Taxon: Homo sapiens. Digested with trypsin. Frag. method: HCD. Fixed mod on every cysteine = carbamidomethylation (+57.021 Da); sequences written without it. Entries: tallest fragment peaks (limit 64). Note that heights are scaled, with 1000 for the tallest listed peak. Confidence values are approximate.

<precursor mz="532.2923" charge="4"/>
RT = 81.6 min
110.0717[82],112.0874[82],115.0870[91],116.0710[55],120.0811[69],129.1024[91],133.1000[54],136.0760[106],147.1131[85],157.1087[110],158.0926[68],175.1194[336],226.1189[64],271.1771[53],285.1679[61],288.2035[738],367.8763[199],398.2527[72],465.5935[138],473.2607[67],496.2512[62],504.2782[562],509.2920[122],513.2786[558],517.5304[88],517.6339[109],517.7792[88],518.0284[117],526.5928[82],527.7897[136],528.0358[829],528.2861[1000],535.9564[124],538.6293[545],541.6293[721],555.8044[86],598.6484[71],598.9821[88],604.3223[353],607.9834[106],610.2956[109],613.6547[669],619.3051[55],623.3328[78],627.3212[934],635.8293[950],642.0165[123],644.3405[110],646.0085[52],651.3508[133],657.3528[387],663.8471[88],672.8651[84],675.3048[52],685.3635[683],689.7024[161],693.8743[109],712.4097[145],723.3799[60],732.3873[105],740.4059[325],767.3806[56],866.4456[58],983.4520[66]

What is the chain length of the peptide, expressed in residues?
A total of 18 residues.

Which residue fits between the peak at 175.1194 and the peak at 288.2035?
The distance between the peaks is 113.0841, which fits the residue mass of leucine or isoleucine (L/I), 113.0841.

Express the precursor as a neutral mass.
In daltons, 2125.140, from (m/z − 1.00728) × 4.

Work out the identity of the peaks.
175.12 y1 | 288.20 y2 | 504.28 y4 | 619.31 y5 | 732.39 y6 | 473.26 y8++ | 367.88 y9+++ | 644.34 y11++ | 693.87 y12++ | 538.63 y14+++ | 657.35 y17+++ | 285.17 b2 | 398.25 b3 | 513.28 b4 | 627.32 b5 | 740.41 b6 | 465.59 b12+++ | 541.63 b14+++ | 613.65 b16+++ | 651.35 b17+++ | 157.11 y1-H2O | 158.09 y1-NH3 | 271.18 y2-NH3 | 635.83 y11-NH3++ | 685.36 y12-NH3++ | 496.25 b4-NH3 | 610.30 b5-NH3 | 723.38 b6-NH3 | 712.41 a6 | 527.79 parent-H2O++++ | 528.04 parent-NH3++++ | 112.09 immonium R-NH3 | 528.29 parent-NH3++++ iso1

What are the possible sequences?
RQLDNIVGERGRLDSELR [0.99]

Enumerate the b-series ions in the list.
b2, b3, b4, b5, b6, b12, b14, b16 and b17.

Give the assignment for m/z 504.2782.
m/z 504.2782 is identified as y4, representing the last 4 residues (SELR), charge 1+.

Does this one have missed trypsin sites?
3 missed, following R1, R10 and R12.